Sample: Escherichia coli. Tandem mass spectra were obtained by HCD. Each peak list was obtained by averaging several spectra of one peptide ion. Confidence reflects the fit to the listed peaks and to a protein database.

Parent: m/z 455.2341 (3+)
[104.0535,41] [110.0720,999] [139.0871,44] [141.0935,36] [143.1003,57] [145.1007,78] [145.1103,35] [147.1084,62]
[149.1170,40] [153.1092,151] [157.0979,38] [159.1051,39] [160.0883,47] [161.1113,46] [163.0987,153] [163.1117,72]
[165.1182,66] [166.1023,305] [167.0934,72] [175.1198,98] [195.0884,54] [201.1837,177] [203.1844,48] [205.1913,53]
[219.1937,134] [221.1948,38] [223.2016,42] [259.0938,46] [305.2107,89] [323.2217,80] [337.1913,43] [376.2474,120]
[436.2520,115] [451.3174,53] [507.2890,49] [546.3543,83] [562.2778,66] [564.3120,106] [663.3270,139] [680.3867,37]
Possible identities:
1. (+304.21)-MAGHTNC(+57.02)IR: 99%
Monoisotopic mass: 1362.6803 Da | From protein: Cell division protein FtsN (ftsN, P29131) | Order not shown by the fragments: N6-I8
Explained peaks: 104.0535 (Imm-M), 110.0720 (Imm-H), 175.1198 (y1), 305.2107 (intact tag), 436.2520 (b1), 507.2890 (b2), 562.2778 (y4), 564.3120 (b3), 663.3270 (y5)